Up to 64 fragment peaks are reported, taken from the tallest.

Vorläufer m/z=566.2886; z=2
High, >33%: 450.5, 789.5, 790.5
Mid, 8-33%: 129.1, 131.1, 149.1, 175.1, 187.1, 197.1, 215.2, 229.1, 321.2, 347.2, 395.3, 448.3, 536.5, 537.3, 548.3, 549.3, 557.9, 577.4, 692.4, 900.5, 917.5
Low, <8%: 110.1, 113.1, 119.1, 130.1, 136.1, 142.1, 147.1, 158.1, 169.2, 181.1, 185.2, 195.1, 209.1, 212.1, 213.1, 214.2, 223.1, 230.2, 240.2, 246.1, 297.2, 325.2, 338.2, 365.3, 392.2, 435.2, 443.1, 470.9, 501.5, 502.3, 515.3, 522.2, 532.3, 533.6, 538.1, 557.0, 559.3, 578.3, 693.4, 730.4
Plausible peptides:
1. LTQPDETTAR (prob. 99%)
Mods: none
Theoretical neutral mass: 1130.5568 Da
Share of listed intensity explained: 57%
Bond coverage: 8 of 9
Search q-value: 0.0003
Taxon: Trypanosoma brucei
Neutral mass: 1130.563 Da
Stretches of unproven order: L1-T2
What each peak is: 158.1: y1-NH3+, 175.1: y1+, 187.1: a2+, 197.1: b2-H2O+, 215.2: b2+, 229.1: y2-NH3+, 246.1: y2+, 325.2: b3-H2O+, 347.2: y3+, 395.3: y7++, 448.3: y4+, 450.5: y8-H2O++, 537.3: b5-H2O+, 559.3: y5-H2O+, 577.4: y5+, 578.3: y5+ isotope, 692.4: y6+, 693.4: y6+ isotope, 789.5: y7+, 790.5: y7+ isotope, 900.5: y8-NH3+, 917.5: y8+

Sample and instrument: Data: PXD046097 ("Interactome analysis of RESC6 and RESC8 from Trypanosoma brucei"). The sample was obtained from Trypanosoma brucei. Conditions of this sample: strain: procyclic form 29-13; material: mitochondrial extract; extract: streptavidin pulldown of biotinylated proteins; genotype: RESC6-TurboID, RESC14 RNAi. Digestion enzyme: trypsin. MS instrument: Orbitrap Fusion Lumos | fragmentation: HCD. Fragment tolerance: 0.5 m/z.